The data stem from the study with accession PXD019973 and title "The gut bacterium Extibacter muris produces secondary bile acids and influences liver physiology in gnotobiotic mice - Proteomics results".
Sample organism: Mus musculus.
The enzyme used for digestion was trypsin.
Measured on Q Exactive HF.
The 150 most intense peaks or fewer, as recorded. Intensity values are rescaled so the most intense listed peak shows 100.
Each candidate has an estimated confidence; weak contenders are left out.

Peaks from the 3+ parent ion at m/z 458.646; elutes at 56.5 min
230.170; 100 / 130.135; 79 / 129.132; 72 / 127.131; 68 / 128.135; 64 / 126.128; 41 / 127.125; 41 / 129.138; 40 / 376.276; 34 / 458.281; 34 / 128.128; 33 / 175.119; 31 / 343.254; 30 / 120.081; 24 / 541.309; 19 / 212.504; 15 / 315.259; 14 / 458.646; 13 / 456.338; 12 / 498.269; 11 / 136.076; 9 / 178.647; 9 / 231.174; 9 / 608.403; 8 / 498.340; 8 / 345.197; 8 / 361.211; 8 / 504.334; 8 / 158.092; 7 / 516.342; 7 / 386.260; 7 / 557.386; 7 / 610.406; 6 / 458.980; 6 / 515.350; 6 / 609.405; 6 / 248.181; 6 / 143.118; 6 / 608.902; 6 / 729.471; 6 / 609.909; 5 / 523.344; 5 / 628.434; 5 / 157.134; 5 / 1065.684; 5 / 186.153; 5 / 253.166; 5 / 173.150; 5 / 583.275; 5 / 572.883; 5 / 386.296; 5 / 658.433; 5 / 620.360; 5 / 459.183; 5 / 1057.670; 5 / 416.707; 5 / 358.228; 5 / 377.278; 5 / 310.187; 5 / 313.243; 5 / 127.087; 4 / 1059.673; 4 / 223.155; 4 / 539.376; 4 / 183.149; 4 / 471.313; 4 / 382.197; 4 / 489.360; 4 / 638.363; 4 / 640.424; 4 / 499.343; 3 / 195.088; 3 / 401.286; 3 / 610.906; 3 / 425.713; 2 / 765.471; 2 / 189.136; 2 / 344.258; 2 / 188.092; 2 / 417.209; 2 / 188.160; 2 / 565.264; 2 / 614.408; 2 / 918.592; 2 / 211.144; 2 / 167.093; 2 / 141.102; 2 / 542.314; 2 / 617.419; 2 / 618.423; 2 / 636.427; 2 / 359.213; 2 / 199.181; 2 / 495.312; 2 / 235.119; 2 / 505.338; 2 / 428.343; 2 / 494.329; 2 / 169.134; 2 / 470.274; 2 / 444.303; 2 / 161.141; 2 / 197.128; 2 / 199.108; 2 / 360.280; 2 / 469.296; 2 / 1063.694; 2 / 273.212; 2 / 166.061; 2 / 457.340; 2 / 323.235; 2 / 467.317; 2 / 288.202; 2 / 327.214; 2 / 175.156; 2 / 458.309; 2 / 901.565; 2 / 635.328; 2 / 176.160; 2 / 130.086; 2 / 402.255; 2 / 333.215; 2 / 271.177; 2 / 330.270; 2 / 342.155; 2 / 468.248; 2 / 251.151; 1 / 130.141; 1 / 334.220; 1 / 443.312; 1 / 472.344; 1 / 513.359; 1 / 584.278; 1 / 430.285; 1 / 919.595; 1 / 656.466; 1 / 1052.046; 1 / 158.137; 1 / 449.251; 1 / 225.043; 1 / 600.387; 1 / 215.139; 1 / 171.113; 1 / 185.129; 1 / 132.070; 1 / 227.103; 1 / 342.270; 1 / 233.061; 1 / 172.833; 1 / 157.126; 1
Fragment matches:
175.119: y1
323.235: y3²⁺
918.592: y6
516.342: y7²⁺
343.254: b1
456.338: b2
557.386: b3
658.433: b4
729.471: b5
158.092: y1-NH3
515.350: y2-NH3
628.434: y3-NH3
901.565: y6-NH3
539.376: b3-H2O
640.424: b4-H2O
315.259: a1
428.343: a2
458.646: parent³⁺
230.170: cleaved tag
126.128: tag reporter
127.125: tag reporter
127.131: tag reporter
128.128: tag reporter
128.135: tag reporter
129.132: tag reporter
129.138: tag reporter
130.135: tag reporter
130.141: tag reporter
231.174: cleaved tag isotope
344.258: b1 isotope
457.340: b2 isotope
458.980: parent³⁺ isotope
919.595: y6 isotope
Likeliest peptide: (tmt)-LITTALK(tmt)R - 98%
Modifications: a TMT 6/10/11-plex tag on the N-terminus and a TMT 6/10/11-plex tag on K7
Molecular formula: C57[13C]8H118N14[15N]2O15
Cleavages seen: 6 of 7
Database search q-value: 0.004
From protein: Dehydrogenase/reductase SDR family member 4 (Dhrs4, Q99LB2)
Taxon: Mus musculus
Order not shown by the fragments: L6-K7